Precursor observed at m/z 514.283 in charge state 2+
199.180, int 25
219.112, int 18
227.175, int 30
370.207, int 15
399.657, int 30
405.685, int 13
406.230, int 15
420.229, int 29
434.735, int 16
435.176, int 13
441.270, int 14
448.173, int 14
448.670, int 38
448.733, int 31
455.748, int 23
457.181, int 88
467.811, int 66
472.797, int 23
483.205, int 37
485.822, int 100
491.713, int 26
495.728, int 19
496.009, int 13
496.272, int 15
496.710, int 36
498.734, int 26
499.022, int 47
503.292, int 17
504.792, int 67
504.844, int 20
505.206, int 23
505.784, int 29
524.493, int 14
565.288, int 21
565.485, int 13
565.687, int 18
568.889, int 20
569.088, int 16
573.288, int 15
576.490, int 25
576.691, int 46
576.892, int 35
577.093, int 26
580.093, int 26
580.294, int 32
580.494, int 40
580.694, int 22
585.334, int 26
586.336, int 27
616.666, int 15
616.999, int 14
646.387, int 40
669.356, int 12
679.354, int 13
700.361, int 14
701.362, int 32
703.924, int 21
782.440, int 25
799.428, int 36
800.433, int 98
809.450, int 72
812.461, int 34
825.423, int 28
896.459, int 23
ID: FAYSSRIAI (confidence 0.90)
Modified residues: none; Calculated monoisotopic mass: 1026.5498 Da; Share of listed intensity explained: 11%; Bond coverage: 4 of 8; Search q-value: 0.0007; Organism: Homo sapiens; Precursor neutral mass: 1026.551 Da
Assignments:
646.387  y6
809.450  y7
219.112  b2
825.423  b7
896.459  b8
448.733  b8^2

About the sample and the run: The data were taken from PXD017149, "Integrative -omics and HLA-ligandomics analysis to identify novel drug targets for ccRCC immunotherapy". Sample: Homo sapiens. Sample conditions: material: tumor tissue; clinical group: clear cell renal cell carcinoma; extract: HLA class I peptides (W6/32 immunoprecipitation). The workflow contained no protease digestion step. For these measurements the instrument was LTQ Orbitrap and fragmentation was done by CID.